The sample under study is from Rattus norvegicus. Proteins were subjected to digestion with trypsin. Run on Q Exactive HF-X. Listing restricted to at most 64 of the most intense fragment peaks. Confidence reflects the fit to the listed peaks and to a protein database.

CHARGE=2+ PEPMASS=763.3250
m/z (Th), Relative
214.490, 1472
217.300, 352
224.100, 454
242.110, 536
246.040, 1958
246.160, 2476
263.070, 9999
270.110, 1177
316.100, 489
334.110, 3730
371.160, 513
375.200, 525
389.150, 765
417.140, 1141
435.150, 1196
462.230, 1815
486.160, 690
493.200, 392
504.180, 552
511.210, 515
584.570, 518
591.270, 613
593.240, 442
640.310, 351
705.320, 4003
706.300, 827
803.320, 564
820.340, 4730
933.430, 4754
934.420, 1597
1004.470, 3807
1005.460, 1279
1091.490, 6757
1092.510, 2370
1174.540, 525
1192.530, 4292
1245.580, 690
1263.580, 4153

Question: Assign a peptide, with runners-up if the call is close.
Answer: DM[+15.9949]ATSALDNESEAR - very strong

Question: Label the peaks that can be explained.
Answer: 246.160 [y2 +AR] | 375.200 [y3 +E] | 462.230 [y4 +S] | 591.270 [y5 +E] | 705.320 [y6 +N] | 820.340 [y7 +D] | 933.430 [y8 +L] | 1004.470 [y9 +A] | 1091.490 [y10 +S] | 1192.530 [y11 +T] | 1263.580 [y12 +A] | 263.070 [b2 +DM[+15.9949]] | 334.110 [b3 +A] | 435.150 [b4 +T] | 706.300 [b7 +SAL] | 1174.540 [y11-H2O] | 1245.580 [y12-H2O] | 270.110 [b3-CH4SO] | 316.100 [b3-H2O] | 417.140 [b4-H2O] | 504.180 [b5-H2O] | 803.320 [b8-H2O]

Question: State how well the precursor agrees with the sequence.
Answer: Calc. m/z 763.3254, error -0.5 ppm.